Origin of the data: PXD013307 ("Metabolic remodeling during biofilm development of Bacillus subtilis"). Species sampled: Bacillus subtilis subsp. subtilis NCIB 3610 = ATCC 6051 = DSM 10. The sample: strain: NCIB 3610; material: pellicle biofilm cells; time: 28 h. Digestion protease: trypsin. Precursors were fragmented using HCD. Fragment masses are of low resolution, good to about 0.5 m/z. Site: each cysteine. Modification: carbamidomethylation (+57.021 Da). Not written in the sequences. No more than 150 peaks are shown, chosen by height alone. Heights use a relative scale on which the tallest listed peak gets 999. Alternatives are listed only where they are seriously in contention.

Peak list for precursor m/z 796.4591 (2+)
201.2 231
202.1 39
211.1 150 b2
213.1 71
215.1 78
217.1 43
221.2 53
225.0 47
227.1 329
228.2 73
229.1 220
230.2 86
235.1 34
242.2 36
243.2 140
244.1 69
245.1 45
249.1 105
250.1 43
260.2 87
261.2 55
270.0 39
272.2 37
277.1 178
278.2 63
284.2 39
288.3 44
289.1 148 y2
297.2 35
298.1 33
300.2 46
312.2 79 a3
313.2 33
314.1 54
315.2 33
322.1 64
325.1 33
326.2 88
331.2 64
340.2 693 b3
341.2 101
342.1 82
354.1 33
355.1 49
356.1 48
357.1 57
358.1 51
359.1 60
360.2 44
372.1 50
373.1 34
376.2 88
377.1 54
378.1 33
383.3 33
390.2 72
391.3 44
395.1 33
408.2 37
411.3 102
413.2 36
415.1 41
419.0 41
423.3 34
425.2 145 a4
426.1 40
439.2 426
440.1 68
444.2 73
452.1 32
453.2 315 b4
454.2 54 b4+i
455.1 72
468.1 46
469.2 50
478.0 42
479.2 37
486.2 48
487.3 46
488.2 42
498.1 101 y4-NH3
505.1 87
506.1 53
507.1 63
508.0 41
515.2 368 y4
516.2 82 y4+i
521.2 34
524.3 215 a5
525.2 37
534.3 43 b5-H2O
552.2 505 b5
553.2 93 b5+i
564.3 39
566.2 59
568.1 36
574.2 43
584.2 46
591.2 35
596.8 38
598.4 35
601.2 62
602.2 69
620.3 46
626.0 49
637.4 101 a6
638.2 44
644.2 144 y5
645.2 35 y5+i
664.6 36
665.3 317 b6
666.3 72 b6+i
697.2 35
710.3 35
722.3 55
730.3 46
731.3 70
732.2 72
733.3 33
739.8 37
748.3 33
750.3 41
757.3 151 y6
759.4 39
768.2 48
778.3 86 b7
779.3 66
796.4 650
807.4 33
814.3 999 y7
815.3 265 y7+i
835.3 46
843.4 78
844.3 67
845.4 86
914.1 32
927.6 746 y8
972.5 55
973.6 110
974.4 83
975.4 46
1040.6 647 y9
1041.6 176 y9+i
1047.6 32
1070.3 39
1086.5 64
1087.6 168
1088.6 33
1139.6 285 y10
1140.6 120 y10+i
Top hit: LPELVLIGIEPENR, probability 0.99
Modified residues: none
Formula: C72H122N18O22
Monoisotopic mass: 1590.8981 Da
Mass error: +3.5 ppm
Bond coverage: 10 of 13
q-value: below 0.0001
Protein: Uncharacterized protein YbbA (ybbA, P55192)
Position in protein: 58-71
Observed mass: 1590.904 Da
Residues the ladder does not order: L1-P2, P11-E12, N13-R14